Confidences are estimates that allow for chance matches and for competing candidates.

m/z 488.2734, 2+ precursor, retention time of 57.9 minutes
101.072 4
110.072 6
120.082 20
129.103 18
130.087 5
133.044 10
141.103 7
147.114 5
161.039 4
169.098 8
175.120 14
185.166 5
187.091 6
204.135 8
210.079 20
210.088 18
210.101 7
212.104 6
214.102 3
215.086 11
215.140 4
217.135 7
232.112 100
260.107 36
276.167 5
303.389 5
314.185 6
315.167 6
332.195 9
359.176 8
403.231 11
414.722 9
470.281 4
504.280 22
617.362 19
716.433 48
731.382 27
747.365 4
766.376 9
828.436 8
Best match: C(cam)VVLTAQGK [0.90]
Molecular formula: C41H74N12O13S
Precursor mass error: +10.6 ppm
Bonds covered: 7 of 8
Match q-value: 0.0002
From protein: Enoyl-CoA hydratase domain-containing protein 3, mitochondrial (Dmel\CG6984, Q7K1C3)
Position in protein: 79-87
Observed mass: 974.532 Da
Matched peaks:
y1+: 147.11
y2+: 204.14
y3+: 332.20
y4+: 403.23
y5+: 504.28
y6+: 617.36
y7+: 716.43
b2+: 260.11
b3+: 359.18
y1-H2O+: 129.10
y1-NH3+: 130.09
y3-H2O+: 314.19
y3-NH3+: 315.17
a1+: 133.04
a2+: 232.11
int(LT): 215.14
Imm-Q: 101.07

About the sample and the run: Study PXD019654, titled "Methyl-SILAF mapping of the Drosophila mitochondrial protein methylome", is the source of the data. Sample: Drosophila melanogaster. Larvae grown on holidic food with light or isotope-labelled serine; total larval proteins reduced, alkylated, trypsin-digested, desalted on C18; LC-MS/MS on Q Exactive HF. Protease: trypsin. Fragmentation was carried out by HCD.